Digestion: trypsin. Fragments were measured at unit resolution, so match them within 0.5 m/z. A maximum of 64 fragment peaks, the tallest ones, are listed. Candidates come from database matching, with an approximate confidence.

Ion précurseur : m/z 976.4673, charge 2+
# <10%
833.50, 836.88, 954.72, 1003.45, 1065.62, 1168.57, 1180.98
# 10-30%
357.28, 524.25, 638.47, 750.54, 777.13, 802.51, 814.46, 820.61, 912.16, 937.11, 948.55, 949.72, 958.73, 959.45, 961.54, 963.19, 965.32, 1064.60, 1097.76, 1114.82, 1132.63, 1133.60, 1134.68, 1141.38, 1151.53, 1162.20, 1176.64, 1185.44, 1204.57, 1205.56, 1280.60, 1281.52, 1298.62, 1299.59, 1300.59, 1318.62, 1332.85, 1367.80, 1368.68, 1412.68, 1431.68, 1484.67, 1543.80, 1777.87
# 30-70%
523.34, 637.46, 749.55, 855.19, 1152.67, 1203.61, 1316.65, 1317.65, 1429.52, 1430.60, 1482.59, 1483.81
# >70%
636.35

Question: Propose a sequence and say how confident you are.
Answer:
1) DQLIDSESDEAIINAYR - almost certain

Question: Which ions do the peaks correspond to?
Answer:
y4+: 523.34
y5+: 636.35
y6+: 749.55
y7+: 820.61
y8+: 949.72
y9+: 1064.60
y10+: 1151.53
y11+: 1280.60
y12+: 1367.80
y13+: 1482.59
y15++: 855.19
b3+: 357.28
b9+: 1003.45
b10+: 1132.63
b11+: 1203.61
b12+: 1316.65
b13+: 1429.52
b14+: 1543.80
b16+: 1777.87
y7-H2O+: 802.51
y10-NH3+: 1134.68
b11-H2O+: 1185.44
b12-H2O+: 1298.62
b12-NH3+: 1299.59
b13-NH3+: 1412.68
y4+ iso1: 524.25
y5+ iso1: 637.46
y6+ iso1: 750.54
y9+ iso1: 1065.62
b10+ iso1: 1133.60
b11+ iso1: 1204.57
y11+ iso1: 1281.52
b12-NH3+ iso1: 1300.59
y12+ iso1: 1368.68

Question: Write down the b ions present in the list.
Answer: b3, b9, b10, b11, b12, b13, b14 and b16.

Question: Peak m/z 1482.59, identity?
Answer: m/z 1482.59 is identified as y13+, representing the last 13 residues (DSESDEAIINAYR), charge 1+.